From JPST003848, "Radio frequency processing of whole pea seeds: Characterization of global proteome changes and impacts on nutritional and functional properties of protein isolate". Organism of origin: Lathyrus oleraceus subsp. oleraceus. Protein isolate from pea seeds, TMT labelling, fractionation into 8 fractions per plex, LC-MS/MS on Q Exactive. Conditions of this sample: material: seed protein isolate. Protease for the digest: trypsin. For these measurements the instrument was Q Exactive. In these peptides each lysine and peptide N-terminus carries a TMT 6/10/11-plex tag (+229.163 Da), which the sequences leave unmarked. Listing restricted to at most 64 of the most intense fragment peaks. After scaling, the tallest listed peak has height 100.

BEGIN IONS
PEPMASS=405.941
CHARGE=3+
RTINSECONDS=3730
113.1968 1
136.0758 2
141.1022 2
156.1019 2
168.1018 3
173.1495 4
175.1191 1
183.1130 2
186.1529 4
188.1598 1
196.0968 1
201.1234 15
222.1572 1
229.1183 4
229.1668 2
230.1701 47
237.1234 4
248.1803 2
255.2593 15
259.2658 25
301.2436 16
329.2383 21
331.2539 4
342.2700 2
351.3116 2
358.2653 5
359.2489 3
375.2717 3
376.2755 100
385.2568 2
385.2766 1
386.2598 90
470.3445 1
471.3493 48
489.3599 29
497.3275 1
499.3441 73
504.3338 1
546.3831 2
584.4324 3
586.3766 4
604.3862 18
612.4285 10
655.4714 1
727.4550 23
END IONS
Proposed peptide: VGLLDIK (confidence 99%)
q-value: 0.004
Species: Pisum sativum
Marked peaks:
376.2755 → y1
386.2598 → b2
499.3441 → b3
471.3493 → a3
230.1701 → whole tag
489.3599 → y2
727.4550 → b5
329.2383 → b1
604.3862 → y3
301.2436 → a1
201.1234 → internal LD-CO
612.4285 → b4
358.2653 → a2
586.3766 → y3-H2O
229.1183 → internal LD
584.4324 → a4
359.2489 → y1-NH3